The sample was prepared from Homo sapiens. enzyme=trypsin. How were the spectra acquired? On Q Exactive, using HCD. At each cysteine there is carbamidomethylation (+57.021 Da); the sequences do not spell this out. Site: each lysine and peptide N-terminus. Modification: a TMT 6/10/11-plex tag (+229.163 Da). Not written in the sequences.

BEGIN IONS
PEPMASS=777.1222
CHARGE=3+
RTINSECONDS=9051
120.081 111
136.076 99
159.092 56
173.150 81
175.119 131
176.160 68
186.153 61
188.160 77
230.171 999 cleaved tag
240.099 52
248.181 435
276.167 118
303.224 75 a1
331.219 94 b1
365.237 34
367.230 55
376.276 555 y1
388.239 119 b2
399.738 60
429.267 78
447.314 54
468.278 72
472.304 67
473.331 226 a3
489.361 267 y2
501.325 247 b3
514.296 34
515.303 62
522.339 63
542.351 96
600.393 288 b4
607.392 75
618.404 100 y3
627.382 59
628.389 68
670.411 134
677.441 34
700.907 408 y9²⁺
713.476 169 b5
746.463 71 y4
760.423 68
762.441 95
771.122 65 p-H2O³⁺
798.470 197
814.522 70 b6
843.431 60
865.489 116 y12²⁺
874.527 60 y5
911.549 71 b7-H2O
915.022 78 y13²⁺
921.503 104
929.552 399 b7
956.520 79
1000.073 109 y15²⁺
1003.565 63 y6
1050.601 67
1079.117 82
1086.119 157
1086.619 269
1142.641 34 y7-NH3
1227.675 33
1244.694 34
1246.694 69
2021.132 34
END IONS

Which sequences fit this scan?
TGLVLTDIQREQQELK
Posterior probability: 0.99

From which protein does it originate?
BUD13 homolog (BUD13, Q9BRD0), residues 428 to 443.